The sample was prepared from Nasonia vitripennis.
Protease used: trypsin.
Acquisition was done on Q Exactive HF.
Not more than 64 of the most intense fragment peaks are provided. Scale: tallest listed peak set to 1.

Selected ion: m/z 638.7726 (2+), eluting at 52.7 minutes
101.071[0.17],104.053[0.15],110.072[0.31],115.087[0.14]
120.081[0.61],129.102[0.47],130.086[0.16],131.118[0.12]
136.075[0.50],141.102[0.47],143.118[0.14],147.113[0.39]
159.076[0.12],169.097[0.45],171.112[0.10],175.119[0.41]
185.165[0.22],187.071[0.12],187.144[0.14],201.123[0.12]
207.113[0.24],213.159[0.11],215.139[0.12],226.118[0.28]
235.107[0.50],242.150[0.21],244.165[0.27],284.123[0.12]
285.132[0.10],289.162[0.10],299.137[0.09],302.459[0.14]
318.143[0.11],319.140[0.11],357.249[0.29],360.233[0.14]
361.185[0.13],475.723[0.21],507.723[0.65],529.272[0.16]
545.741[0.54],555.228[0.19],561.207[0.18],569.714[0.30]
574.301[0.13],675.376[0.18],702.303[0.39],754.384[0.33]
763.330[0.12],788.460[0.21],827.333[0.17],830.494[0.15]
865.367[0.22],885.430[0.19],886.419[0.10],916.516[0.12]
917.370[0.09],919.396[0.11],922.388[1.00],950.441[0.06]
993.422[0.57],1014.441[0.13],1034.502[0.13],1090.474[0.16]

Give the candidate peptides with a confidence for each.
ADPAGYFC[Carbamidomethyl]GYR
P(correct): 0.99
Competing matches: nothing close

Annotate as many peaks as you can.
120.081 is immonium F, 136.075 is immonium Y, 159.076 is a2, 175.119 is y1, 187.071 is b2, 226.118 is internal PAG, 284.123 is b3, 545.741 is y9 2+, 555.228 is y4, 702.303 is y5, 865.367 is y6, 922.388 is y7, 993.422 is y8, 1090.474 is y9

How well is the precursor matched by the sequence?
Theory gives m/z 638.7744; the error is then -2.8 ppm.